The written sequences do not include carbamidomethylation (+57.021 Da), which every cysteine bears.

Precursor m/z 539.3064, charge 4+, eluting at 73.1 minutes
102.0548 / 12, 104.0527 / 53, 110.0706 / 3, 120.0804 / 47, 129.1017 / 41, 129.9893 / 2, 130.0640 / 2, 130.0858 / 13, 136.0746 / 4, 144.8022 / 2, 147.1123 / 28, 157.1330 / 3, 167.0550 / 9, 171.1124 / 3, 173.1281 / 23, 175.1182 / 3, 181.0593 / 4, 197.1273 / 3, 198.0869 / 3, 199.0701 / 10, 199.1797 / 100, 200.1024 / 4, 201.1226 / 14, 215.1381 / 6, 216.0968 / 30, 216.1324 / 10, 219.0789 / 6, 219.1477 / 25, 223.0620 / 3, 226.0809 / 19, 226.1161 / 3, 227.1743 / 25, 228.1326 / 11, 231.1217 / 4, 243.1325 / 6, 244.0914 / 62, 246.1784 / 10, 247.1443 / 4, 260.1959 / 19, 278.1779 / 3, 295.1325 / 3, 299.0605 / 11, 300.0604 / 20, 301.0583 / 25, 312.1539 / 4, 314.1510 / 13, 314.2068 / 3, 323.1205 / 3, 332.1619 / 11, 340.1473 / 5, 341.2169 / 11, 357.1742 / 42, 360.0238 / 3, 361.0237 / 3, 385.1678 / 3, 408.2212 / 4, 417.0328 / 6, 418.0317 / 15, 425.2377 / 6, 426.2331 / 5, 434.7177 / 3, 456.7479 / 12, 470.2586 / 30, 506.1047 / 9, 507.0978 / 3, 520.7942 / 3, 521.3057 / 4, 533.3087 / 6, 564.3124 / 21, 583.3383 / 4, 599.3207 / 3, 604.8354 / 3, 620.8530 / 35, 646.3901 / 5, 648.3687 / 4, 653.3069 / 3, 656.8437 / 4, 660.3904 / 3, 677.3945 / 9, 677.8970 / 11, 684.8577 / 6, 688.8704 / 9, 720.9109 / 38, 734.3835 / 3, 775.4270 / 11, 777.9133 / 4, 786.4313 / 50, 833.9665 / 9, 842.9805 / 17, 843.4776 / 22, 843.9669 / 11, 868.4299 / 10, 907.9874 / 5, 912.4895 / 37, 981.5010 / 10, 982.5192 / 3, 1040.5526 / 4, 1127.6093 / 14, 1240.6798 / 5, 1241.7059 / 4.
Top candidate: LINEIMSIISKHEICIIK (0.99)
PTMs: only the fixed ones
Formula: C96H168N24O27S2
Precursor error: +0.6 ppm
Intensity explained: 71%
Bonds covered: 15 of 17
Source protein: Fibrous sheath-interacting protein 2 (FSIP2, Q5CZC0)
Protein positions: 4829-4846
Observed mass: 2153.196 Da
Stretches of unproven order: C15-I16
Assignments: y(1) at 147.1123, y(2) at 260.1959, y(4) at 533.3087, y(5) at 646.3901, y(6) at 775.4270, y(7) at 912.4895, y(7)++ at 456.7479, y(8)++ at 520.7942, y(9) at 1127.6093, y(9)++ at 564.3124, y(10)++ at 620.8530, y(11)++ at 677.3945, y(12)++ at 720.9109, y(13)++ at 786.4313, y(14)++ at 842.9805, b(2) at 227.1743, b(3) at 341.2169, b(4) at 470.2586, b(5) at 583.3383, y(1)-H2O at 129.1017, y(1)-NH3 at 130.0858, y(13)-NH3++ at 777.9133, y(14)-H2O++ at 833.9665, a(2) at 199.1797, internal SI-CO at 173.1281, internal SI at 201.1226, internal EI-CO at 215.1381, internal NE-CO at 216.0968, internal SK at 216.1324, internal MS at 219.0789, internal NE-H2O at 226.0809, internal IN at 228.1326, internal EI at 243.1325, internal NE at 244.0914, internal IMS-H2O at 314.1510, internal SII at 314.2068, internal IMS at 332.1619, internal INE at 357.1742, imm E at 102.0548, imm M at 104.0527, imm H at 110.0706, y(11)++ M+1 at 677.8970, y(14)++ M+1 at 843.4776

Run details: The biological material was derived from Homo sapiens. Sample conditions: material: ejaculated spermatozoa. Protease for the digest: trypsin. Fragmented by HCD.